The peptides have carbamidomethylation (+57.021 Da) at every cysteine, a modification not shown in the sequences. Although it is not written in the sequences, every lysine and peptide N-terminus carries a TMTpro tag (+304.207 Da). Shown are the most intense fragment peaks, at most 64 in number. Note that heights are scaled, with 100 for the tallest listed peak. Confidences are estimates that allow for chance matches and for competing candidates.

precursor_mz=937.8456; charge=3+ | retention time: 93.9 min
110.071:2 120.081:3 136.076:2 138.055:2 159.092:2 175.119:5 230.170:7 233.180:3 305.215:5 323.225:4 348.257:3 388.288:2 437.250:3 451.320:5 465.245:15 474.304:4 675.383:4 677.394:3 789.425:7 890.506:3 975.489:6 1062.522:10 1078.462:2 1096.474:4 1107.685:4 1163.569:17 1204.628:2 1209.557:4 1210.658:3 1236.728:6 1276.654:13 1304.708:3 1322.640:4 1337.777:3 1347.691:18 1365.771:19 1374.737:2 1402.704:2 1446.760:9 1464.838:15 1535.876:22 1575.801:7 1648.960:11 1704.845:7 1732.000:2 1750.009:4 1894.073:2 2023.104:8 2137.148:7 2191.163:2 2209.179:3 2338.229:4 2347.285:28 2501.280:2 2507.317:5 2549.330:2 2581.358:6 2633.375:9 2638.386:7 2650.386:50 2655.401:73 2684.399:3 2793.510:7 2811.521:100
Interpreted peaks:
ion	m/z
y1	175.119
y4	474.304
y6	789.425
y8	975.489
y9	1062.522
y10	1163.569
y11	1276.654
y12	1347.691
y13	1446.760
y14	1575.801
y15	1704.845
y16	2137.148
y18	2347.285
b1	465.245
b3	675.383
b4	1107.685
b5	1236.728
b6	1365.771
b7	1464.838
b8	1535.876
b9	1648.960
b10	1750.009
b12	1894.073
b13	2023.104
b14	2209.179
b15	2338.229
b10-18	1732.000
b14-18	2191.163
a1	437.250
a6	1337.777
p	2811.521
immonium W	159.092
cleaved tag	305.215
Top hit: CPIKEEVALTSGEWEVLSR (99%)
PTMs: only the fixed ones; Molecular formula: C112[13C]14H205N27[15N]4O38S; Theoretical neutral mass: 2810.5134 Da; Share of listed intensity explained: 62%; Backbone bonds with an ion: 15 of 18; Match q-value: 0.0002; Precursor neutral mass: 2810.515 Da; Residues the ladder does not order: P2-I3, V16-S18

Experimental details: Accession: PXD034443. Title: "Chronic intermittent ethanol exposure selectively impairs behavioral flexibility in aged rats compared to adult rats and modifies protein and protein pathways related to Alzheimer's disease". The sample under study is from Rattus norvegicus. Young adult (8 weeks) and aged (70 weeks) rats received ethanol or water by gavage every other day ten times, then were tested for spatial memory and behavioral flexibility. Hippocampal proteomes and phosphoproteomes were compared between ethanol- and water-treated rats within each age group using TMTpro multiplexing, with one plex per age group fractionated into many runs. Sample conditions: material: hippocampus; time: young adult (8 weeks old at start); tmt mix: ethanol gavage and water gavage rats; fraction: 1. The digesting enzyme was trypsin. Instrument for these spectra: Q Exactive HF.